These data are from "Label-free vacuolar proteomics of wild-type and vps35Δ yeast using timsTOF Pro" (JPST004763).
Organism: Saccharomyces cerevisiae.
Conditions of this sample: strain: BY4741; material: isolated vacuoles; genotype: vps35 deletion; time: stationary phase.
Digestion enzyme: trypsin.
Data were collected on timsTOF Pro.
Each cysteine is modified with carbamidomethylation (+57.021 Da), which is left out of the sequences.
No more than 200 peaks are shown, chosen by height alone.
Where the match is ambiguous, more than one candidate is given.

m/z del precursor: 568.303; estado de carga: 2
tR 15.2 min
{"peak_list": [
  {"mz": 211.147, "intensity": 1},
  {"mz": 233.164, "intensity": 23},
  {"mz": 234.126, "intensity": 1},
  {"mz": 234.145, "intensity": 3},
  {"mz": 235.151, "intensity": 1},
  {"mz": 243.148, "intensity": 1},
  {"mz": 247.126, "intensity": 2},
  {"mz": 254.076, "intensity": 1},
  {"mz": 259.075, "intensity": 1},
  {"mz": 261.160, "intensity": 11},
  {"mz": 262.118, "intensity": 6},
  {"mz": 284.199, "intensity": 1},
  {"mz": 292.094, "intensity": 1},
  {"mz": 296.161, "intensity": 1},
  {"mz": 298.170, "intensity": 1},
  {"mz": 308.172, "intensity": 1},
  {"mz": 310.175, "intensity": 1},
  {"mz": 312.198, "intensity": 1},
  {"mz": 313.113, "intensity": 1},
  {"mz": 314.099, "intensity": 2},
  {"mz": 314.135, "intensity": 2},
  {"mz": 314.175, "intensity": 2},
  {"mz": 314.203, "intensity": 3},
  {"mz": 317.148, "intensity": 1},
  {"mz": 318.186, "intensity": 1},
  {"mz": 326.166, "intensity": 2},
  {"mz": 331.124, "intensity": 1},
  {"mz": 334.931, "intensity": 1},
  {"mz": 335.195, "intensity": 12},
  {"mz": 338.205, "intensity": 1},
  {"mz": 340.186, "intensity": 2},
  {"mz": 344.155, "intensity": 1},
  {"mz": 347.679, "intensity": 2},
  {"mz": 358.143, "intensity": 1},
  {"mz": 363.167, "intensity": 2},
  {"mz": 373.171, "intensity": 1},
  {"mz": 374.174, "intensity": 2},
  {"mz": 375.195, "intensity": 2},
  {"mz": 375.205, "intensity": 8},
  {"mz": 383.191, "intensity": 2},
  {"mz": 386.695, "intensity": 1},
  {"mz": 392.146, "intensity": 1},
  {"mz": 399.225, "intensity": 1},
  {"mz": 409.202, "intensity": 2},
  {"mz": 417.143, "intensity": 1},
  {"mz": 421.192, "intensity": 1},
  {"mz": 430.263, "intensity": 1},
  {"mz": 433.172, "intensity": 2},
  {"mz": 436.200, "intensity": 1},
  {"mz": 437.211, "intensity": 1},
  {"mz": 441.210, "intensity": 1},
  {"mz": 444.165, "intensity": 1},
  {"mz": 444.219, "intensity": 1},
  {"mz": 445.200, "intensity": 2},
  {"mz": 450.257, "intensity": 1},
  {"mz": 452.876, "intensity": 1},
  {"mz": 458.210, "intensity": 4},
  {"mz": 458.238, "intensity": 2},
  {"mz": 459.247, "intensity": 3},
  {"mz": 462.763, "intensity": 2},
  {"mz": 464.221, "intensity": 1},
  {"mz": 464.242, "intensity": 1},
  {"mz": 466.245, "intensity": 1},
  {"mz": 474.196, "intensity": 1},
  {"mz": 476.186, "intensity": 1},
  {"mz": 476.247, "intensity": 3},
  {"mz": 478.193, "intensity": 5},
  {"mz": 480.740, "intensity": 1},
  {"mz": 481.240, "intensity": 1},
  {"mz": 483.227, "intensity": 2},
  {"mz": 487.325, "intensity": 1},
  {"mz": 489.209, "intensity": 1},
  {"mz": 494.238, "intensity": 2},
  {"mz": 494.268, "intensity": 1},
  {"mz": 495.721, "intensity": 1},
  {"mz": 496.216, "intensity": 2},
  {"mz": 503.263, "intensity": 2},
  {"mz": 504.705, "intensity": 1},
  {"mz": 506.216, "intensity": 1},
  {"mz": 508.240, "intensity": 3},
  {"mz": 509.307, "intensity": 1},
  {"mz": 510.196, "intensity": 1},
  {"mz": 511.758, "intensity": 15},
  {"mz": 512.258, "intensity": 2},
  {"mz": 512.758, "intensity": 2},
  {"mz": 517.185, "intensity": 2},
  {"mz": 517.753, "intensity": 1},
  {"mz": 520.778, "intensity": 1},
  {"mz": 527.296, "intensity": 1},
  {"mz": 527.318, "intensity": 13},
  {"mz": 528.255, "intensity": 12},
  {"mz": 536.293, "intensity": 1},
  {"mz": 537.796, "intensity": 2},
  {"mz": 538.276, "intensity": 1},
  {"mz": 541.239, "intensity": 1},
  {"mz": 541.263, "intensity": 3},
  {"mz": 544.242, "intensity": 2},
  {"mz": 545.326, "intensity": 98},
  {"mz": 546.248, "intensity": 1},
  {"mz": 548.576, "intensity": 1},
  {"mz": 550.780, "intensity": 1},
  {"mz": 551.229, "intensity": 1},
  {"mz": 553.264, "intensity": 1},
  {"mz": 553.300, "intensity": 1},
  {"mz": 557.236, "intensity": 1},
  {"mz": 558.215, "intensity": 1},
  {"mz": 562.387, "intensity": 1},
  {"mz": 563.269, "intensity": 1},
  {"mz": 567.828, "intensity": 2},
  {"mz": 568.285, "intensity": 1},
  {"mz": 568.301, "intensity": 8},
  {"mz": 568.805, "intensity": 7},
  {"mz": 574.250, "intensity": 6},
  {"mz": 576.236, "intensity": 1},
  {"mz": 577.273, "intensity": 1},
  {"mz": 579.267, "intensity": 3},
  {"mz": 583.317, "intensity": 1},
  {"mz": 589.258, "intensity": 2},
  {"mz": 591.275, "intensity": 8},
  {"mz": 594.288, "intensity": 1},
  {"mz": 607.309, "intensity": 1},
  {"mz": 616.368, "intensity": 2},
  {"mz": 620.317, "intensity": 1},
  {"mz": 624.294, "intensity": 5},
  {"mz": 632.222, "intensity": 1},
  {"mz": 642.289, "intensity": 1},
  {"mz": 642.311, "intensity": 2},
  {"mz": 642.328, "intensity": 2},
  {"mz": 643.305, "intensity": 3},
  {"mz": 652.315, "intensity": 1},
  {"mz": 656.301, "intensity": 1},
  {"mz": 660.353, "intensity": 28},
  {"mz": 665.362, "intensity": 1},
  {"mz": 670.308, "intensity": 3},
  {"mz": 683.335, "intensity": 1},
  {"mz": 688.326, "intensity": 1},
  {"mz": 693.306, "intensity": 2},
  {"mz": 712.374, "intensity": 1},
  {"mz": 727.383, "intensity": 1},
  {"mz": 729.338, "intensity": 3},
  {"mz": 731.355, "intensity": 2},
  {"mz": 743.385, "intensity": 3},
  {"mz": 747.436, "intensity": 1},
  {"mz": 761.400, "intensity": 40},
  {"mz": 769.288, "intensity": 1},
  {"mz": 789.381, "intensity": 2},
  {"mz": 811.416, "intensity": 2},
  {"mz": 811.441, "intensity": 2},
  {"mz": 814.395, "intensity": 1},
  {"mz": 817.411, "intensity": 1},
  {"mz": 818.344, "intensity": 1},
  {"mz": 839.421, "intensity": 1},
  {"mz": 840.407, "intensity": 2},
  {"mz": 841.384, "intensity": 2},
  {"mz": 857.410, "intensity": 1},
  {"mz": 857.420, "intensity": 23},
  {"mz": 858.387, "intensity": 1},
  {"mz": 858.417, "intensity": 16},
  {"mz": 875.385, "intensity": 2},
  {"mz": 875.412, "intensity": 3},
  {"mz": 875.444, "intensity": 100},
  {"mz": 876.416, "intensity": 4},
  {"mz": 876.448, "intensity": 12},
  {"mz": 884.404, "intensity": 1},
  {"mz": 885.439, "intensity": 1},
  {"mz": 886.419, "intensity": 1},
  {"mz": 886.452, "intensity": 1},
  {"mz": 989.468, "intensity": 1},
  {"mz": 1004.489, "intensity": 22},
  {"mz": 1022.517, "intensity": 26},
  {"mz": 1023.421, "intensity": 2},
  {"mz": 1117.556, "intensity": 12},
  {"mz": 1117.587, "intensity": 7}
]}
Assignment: IFNTDPLTSK
Assignment confidence: 0.99
Runners-up: none found
Theoretical neutral mass: 1134.5921 Da | Share of listed intensity explained: 64% | From protein: SVP1-like protein 2 (HSV2, P50079) | Residues: 41-50 | Protein's organism: Saccharomyces cerevisiae | Order taken from the database: S9-K10
Identified fragments:
y8	875.444
y5	545.326
y7	761.400
y6	660.353
y9	1022.517
a2	233.164
y9-H2O	1004.489
y9++	511.758
y5-H2O	527.318
y3	335.195
y8 iso1	876.448
b2	261.160
parent++	568.301
b5	591.275
b3	375.205
parent++ iso1	568.805
int. FN	262.118
b5-NH3	574.250
int. FNTD	478.193
y7-H2O	743.385
b4	476.247
y2	234.145
b4-H2O	458.238
int. FNT	363.167
y9++ iso1	512.258
int. TDP	314.135
y9++ iso2	512.758
int. PLTS	399.225
b6	688.326
y4-H2O	430.263
int. NTD-H2O	313.113
int. NTD	331.124
y2 iso1	235.151
b8-NH3	885.439
b2-H2O	243.148